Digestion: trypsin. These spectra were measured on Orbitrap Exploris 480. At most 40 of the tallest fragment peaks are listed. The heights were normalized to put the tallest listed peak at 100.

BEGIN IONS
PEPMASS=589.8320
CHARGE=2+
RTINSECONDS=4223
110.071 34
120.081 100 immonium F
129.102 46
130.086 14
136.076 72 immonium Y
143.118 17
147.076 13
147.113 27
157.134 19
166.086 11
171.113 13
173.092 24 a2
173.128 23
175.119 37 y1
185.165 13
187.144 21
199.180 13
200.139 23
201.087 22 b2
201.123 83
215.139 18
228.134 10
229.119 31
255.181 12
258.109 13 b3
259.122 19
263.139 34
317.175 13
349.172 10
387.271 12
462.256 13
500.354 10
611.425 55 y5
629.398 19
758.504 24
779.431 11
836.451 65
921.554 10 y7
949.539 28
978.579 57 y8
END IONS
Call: AEGYFPLILR
Reliability: almost certain
Competing matches: n/a
Chemical formula: C57H87N13O14 | Precursor mass error: -0.1 ppm | Share of listed intensity explained: 36% | Bond coverage: 4 of 9